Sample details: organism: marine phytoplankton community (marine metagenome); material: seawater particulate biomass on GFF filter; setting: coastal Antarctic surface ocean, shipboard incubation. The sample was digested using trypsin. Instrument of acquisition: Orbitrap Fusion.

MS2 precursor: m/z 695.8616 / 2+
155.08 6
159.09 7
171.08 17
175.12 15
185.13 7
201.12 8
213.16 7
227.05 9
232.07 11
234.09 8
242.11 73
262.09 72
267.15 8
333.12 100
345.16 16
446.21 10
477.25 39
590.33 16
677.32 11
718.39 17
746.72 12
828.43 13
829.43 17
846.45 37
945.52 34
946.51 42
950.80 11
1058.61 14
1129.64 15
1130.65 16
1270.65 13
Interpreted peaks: y4 = 477.25; y5 +I = 590.33; y6 +Q = 718.39; y7 +Q = 846.45; y8 +V = 945.52; y9 +L = 1058.61; y10 +A = 1129.64; b2 +TC[Carbamidomethyl] = 262.09; b3 +A = 333.12; b4 +L = 446.21; y7-NH3 = 829.43; a2 = 234.09; internal AL = 185.13; internal LV = 213.16; internal C[Carbamidomethyl]A = 232.07; internal C[Carbamidomethyl]AL = 345.16; y10 13C = 1130.65
Interpretation: TC[Carbamidomethyl]ALVQQIC[Carbamidomethyl]AVK (very strong)
PTMs: carbamidomethylation on C2 and carbamidomethylation on C9 | Molecular formula: C58H103N17O18S2 | Monoisotopic mass: 1389.7108 Da | Explained intensity: 64% | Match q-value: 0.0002